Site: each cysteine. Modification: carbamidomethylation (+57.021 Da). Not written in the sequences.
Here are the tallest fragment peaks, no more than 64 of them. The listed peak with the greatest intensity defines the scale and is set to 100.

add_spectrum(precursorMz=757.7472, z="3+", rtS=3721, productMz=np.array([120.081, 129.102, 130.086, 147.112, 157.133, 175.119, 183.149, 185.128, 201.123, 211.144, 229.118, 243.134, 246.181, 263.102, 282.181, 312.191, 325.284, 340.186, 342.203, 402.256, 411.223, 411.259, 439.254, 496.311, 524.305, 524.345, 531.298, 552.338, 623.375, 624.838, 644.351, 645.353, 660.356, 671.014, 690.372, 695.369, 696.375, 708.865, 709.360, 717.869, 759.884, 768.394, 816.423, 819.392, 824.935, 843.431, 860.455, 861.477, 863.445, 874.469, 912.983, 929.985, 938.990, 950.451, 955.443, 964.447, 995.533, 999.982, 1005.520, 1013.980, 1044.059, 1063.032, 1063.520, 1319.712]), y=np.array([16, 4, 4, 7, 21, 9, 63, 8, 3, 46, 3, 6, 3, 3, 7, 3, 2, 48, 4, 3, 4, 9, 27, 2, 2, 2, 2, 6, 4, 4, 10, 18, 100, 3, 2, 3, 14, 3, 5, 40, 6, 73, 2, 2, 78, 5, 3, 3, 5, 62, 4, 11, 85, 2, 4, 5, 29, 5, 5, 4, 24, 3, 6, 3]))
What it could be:
* ALPLEVITN(+0.98)AFQISLEEARR (low, 50%)
* ALPLEVLTN(+0.98)AFQISLEEARR (low, 50%)
These differ only by I and L, which have the same mass.
Fragment ions (best match):
- imm F, 120.081
- a2+, 157.133
- y1+, 175.119
- internal LP-CO, 183.149
- b2+, 185.128
- internal IS, 201.123
- internal LP, 211.144
- internal EV, 229.118
- internal LE, 243.134
- b3+, 282.181
- internal PLE, 340.186
- internal LEV, 342.203
- y3+, 402.256
- internal PLEV, 439.254
- a5+, 496.311
- b5+, 524.305
- y4+, 531.298
- internal PLEVI, 552.338
- b6+, 623.375
- y10++, 624.838
- y11++, 660.356
- y18+++, 696.375
- y12-H2O++, 708.865
- y12-NH3++, 709.360
- y12++, 717.869
- y13-NH3++, 759.884
- y13++, 768.394
- y14-NH3++, 816.423
- y14++, 824.935
- y7-NH3+, 843.431
- y7+, 860.455
- y15++, 874.469
- y16-H2O++, 929.985
- y16++, 938.990
- y17++, 995.533
- y18++, 1044.059
- y11+, 1319.712

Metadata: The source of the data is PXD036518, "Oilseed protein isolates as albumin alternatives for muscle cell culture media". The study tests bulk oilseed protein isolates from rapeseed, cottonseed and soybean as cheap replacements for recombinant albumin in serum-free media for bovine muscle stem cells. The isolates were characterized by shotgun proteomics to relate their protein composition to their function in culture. Sample details: organism: Brassica napus; material: rapeseed protein isolate; extract: alkaline extraction, acid precipitation, soluble at pH 7.2, ultrafiltration 3 kDa. Proteolytic enzyme: trypsin. Spectra were recorded on Orbitrap Exploris 480 using HCD fragmentation.